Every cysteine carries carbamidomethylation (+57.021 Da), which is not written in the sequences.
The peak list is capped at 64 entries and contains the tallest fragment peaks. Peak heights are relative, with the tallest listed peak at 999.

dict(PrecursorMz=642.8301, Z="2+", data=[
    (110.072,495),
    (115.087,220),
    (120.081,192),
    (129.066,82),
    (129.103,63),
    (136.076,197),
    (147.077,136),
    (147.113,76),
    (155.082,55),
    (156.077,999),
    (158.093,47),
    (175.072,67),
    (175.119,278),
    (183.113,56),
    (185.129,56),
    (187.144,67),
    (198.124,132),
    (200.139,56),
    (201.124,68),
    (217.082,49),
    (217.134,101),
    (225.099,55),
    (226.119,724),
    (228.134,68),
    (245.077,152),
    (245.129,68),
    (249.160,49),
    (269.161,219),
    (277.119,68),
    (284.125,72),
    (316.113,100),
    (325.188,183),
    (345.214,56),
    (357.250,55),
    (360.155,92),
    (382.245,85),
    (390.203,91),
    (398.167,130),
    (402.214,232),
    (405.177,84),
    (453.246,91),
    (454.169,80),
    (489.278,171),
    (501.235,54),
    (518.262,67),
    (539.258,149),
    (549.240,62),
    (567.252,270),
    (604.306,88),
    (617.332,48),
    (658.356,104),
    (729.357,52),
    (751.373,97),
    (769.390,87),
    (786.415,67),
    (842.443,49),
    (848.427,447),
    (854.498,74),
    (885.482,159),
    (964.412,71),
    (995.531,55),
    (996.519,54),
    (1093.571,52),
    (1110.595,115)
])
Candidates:
  SSPQVQFELLH (prob. 99%)
Mods: none
Molecular formula: C58H89N15O18
Theoretical neutral mass: 1283.6510 Da
Mass error: -4.2 ppm
Matched intensity: 40%
Observed mass: 1283.646 Da
Peptide ends: one end was not made by the enzyme
Interpreted peaks: 156.077 (y1); 269.161 (y2); 382.245 (y3); 658.356 (y5); 786.415 (y6); 885.482 (y7); 1110.595 (y9); 175.072 (b2); 769.390 (y6-NH3); 995.531 (y8-H2O); 996.519 (y8-NH3); 1093.571 (y9-NH3); 147.077 (a2); 325.188 (int(PQV)); 390.203 (int(FEL)); 405.177 (int(QFE)); 453.246 (int(PQVQ)); 518.262 (int(QFEL)); 729.357 (int(PQVQFE)); 110.072 (imm(H)); 120.081 (imm(F))

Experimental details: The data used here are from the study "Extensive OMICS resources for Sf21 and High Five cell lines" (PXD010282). Organisms in this study: Spodoptera frugiperda and Trichoplusia ni. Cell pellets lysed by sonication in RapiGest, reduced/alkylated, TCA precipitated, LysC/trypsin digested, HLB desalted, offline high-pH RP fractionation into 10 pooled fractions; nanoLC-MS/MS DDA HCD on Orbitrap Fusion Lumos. Recorded for this sample: strain: Sf21; material: cells; extract: tryptic peptides, high pH reversed-phase prefractionated; method: MaxQuant Andromeda peak list, HCD FTMS. The proteins had been digested by trypsin. Multiply charged fragments may be listed at their singly charged m/z, since the data were charge-deconvoluted.